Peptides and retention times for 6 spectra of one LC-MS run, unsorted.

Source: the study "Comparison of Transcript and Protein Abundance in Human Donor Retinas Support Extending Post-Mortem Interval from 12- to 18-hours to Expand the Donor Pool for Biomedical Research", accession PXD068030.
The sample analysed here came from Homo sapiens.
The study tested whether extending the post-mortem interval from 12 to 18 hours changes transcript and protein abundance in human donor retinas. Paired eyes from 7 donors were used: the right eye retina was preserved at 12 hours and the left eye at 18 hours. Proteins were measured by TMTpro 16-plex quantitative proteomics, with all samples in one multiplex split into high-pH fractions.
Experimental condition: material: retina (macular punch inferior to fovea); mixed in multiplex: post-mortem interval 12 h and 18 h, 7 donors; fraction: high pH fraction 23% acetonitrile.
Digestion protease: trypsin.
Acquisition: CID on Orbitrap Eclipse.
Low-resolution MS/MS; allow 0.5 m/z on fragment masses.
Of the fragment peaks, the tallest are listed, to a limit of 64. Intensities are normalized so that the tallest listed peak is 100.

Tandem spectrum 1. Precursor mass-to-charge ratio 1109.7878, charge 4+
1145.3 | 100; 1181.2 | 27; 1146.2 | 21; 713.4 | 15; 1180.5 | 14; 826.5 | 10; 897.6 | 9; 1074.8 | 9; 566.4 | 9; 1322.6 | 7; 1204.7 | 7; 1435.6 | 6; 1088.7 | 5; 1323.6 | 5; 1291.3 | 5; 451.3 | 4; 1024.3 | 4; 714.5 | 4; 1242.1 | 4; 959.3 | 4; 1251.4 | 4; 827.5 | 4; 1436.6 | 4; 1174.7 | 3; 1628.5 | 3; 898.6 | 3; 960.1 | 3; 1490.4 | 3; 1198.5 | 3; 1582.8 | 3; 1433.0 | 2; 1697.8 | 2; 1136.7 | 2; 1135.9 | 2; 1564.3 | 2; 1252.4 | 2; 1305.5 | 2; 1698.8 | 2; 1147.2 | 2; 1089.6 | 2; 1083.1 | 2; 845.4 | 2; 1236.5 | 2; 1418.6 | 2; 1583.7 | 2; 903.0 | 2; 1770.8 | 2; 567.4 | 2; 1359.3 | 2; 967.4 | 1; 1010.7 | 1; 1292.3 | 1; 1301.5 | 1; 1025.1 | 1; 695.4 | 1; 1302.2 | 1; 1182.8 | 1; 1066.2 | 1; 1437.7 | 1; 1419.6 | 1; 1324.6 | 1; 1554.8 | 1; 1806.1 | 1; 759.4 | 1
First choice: [TMTpro]-NK[TMTpro]DDEC[Carbamidomethyl]FGDDIEEIPDTDFDFEGNLALFDK[TMTpro]
Match probability: 99%
Next best: none found
Annotation: 451.3 y1, 566.4 y2, 567.4 y2+i, 713.4 y3, 714.5 y3+i, 826.5 y4, 827.5 y4+i, 897.6 y5, 898.6 y5+i, 1010.7 y6, 1024.3 b12(2+), 1074.8 y16(2+), 1088.7 b13(2+), 1145.3 b14(2+), 1242.1 b16-H2O(2+), 1433.0 b19(2+), 1490.4 b20(2+), 1628.5 b22(2+)
Retention time: 99.9 min

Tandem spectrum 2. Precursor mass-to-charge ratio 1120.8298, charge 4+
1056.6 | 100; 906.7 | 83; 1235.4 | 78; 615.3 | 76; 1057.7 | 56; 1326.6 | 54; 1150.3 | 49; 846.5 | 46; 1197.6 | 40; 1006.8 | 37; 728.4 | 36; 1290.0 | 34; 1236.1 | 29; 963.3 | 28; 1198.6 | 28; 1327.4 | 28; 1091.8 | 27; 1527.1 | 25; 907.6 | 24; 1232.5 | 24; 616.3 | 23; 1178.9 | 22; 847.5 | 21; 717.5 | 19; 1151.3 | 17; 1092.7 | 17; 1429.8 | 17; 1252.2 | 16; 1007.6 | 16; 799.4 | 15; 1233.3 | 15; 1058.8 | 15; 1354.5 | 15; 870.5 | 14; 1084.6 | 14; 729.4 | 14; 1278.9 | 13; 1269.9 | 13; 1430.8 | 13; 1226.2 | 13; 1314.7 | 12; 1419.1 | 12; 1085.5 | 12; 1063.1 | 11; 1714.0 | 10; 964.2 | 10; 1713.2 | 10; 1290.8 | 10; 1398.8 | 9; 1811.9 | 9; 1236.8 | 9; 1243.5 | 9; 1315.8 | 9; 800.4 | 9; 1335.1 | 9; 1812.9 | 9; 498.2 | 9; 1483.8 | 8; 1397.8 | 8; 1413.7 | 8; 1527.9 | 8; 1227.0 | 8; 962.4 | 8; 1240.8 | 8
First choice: [TMTpro]-GILEEPLPSTSSEEEDPLAGISLPEGVDPSFLAALPDDIR
Match probability: 99%
Next best: none found
Annotation: 615.3 y5, 616.3 y5+i, 717.5 b4, 728.4 y6, 729.4 y6+i, 799.4 y7, 800.4 y7+i, 846.5 b5, 847.5 b5+i, 870.5 y8, 906.7 y17(2+), 963.3 y18(2+), 1006.8 y19(2+), 1056.6 b7, 1057.7 b7+i, 1063.1 y20(2+), 1091.8 y21(2+), 1150.3 b19(2+), 1178.9 b20(2+), 1226.2 b21-H2O(2+), 1232.5 y24(2+), 1235.4 b21(2+), 1240.8 b9, 1278.9 b22(2+), 1290.0 y25(2+), 1314.7 y12, 1315.8 y12+i, 1335.1 b23(2+), 1354.5 y26(2+), 1419.1 y27(2+), 1429.8 y13, 1430.8 y13+i, 1527.1 y29(2+), 1713.2 y33(2+), 1811.9 y17, 1812.9 y17+i
Retention time: 118.2 min

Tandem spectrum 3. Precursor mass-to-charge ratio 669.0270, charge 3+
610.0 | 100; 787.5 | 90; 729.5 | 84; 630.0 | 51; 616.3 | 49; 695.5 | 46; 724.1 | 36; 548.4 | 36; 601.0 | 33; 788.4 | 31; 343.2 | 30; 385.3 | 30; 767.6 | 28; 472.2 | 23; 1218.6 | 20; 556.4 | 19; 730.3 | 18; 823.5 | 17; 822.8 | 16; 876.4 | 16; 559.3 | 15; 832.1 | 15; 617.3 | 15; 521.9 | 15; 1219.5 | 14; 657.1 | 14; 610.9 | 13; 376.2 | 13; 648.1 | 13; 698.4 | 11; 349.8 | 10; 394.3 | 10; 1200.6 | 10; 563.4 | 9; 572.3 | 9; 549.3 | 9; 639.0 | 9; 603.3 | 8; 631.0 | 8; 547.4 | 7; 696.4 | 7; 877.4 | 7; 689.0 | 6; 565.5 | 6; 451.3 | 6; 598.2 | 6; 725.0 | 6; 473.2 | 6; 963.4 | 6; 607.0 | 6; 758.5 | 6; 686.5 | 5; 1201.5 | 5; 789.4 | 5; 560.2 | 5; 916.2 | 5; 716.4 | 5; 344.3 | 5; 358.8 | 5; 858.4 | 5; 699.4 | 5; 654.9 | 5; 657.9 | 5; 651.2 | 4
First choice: [TMTpro]-APVGSAPGTSFLGSEPAR
Match probability: 99%
Next best: none found
Annotation: 343.2 y3, 376.2 b1, 394.3 b6(2+), 472.2 y4, 521.9 b9(2+), 556.4 b10-H2O(2+), 559.3 y5, 560.2 y5+i, 565.5 b10(2+), 572.3 b3, 601.0 y12-H2O(2+), 610.0 y12(2+), 616.3 y6, 617.3 y6+i, 630.0 b11-H2O(2+), 639.0 b11(2+), 686.5 b12-H2O(2+), 689.0 y14(2+), 695.5 b12(2+), 698.4 b5-H2O, 699.4 b5-H2O+i, 716.4 b5, 724.1 b13(2+), 729.5 y7, 730.3 y7+i, 767.6 b14(2+), 787.5 b6, 788.4 b6+i, 822.8 b15-H2O(2+), 832.1 b15(2+), 858.4 y8-H2O, 876.4 y8, 877.4 y8+i, 916.2 b17(2+), 963.4 y9, 1200.6 y12-H2O, 1218.6 y12, 1219.5 y12+i
Retention time: 56.9 min

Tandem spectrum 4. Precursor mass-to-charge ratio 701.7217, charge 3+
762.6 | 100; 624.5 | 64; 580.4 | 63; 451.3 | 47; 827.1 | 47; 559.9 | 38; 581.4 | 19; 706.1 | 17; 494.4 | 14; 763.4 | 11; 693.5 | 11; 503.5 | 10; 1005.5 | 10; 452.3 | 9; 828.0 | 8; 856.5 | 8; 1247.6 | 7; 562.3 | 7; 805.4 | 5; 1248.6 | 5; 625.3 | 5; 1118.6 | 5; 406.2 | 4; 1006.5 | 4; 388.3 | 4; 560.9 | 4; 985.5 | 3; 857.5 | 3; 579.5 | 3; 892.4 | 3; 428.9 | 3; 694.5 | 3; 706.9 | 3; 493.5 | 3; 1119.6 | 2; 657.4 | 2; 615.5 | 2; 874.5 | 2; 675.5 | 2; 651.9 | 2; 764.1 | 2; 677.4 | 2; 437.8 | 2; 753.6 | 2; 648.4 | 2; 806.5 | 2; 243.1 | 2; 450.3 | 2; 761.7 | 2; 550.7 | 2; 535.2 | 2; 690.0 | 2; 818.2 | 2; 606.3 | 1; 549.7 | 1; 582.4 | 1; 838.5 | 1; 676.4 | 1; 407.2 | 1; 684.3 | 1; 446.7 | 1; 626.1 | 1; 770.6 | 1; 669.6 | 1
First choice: [TMTpro]-ENEQSLLEYLEK[TMTpro]
Match probability: 99%
Next best: none found
Annotation: 406.2 a1, 428.9 y4(2+), 451.3 y1, 452.3 y1+i, 493.5 y5(2+), 494.4 b6-H2O(2+), 503.5 b6(2+), 559.9 b7(2+), 562.3 y2-H2O, 580.4 y2, 581.4 y2+i, 615.5 b8-H2O(2+), 624.5 b8(2+), 675.5 y3-H2O, 676.4 y3-H2O+i, 677.4 b3, 693.5 y3, 694.5 y3+i, 706.1 b9(2+), 762.6 b10(2+), 805.4 b4, 806.5 b4+i, 827.1 b11(2+), 856.5 y4, 857.5 y4+i, 874.5 b5-H2O, 892.4 b5, 985.5 y5, 1005.5 b6, 1006.5 b6+i, 1118.6 b7, 1119.6 b7+i, 1247.6 b8, 1248.6 b8+i
Retention time: 81.7 min

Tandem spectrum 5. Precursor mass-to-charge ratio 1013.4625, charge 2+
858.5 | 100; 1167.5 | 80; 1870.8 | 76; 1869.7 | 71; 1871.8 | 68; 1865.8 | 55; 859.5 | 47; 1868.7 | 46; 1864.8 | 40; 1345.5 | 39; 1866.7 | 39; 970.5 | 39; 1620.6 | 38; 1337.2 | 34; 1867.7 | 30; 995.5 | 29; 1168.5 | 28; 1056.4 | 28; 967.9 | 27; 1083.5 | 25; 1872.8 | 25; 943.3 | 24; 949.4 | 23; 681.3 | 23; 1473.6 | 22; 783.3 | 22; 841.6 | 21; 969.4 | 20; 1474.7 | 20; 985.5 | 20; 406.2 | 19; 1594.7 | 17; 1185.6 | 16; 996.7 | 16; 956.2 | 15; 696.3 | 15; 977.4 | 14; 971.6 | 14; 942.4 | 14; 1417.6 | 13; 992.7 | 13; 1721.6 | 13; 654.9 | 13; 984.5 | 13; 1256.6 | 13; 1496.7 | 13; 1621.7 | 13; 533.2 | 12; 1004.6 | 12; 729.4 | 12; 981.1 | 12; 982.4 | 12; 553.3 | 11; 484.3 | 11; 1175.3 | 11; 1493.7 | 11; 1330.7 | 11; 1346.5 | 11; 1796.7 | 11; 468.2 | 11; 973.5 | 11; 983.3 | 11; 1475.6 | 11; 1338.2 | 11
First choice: [TMTpro]-TFQC[Carbamidomethyl]ELC[Carbamidomethyl]SYTC[Carbamidomethyl]PR
Match probability: 99%
Next best: none found
Annotation: 406.2 b1, 533.2 y4, 553.3 b2, 681.3 b3, 696.3 y5, 783.3 y6, 942.4 a5, 943.3 y7, 970.5 b5, 971.6 b5+i, 1004.6 precursor-H2O(2+), 1056.4 y8, 1083.5 b6, 1185.6 y9, 1330.7 b8, 1345.5 y10, 1346.5 y10+i, 1473.6 y11, 1474.7 y11+i, 1493.7 b9, 1594.7 b10, 1620.6 y12, 1621.7 y12+i
Retention time: 59.1 min

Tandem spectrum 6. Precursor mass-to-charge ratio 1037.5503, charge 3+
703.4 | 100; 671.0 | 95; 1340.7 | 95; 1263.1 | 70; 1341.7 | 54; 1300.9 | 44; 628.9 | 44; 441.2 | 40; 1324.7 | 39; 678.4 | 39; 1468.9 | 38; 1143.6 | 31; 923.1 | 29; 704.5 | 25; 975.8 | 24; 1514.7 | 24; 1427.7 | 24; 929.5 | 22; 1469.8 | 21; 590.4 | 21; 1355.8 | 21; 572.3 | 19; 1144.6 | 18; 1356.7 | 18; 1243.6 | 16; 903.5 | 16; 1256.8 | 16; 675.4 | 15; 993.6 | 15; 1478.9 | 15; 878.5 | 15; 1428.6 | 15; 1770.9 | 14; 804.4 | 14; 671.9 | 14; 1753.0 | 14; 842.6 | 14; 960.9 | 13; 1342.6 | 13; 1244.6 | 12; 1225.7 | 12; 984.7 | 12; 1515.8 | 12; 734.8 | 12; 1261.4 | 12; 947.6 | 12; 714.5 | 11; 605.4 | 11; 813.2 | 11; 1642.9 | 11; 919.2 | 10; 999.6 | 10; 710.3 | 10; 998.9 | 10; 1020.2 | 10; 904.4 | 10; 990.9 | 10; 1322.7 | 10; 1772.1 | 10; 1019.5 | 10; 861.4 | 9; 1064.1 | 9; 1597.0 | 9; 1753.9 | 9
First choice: [TMTpro]-GLDIPEVDLVIQSSPPQDVESYIHR
Match probability: 99%
Next best: none found
Annotation: 572.3 b3-H2O or b8(2+), 590.4 b3, 628.9 b9(2+), 671.0 y11(2+), 675.4 y5, 678.4 b10(2+), 703.4 b4, 704.5 b4+i, 714.5 y12(2+), 804.4 y6, 842.6 b13(2+), 878.5 y15(2+), 903.5 y7, 904.4 y7+i, 929.5 b6, 984.7 y17(2+), 1143.6 b8, 1144.6 b8+i, 1225.7 y10-H2O, 1243.6 y10, 1244.6 y10+i, 1256.8 b9, 1261.4 y22(2+), 1322.7 y11-H2O, 1340.7 y11, 1341.7 y11+i, 1355.8 b10, 1356.7 b10+i, 1427.7 y12, 1428.6 y12+i, 1468.9 b24(2+) or b11, 1514.7 y13, 1515.8 y13+i, 1597.0 b12, 1642.9 y14, 1753.0 b14-H2O, 1753.9 b14-H2O+i, 1770.9 b14, 1772.1 b14+i
Retention time: 90.7 min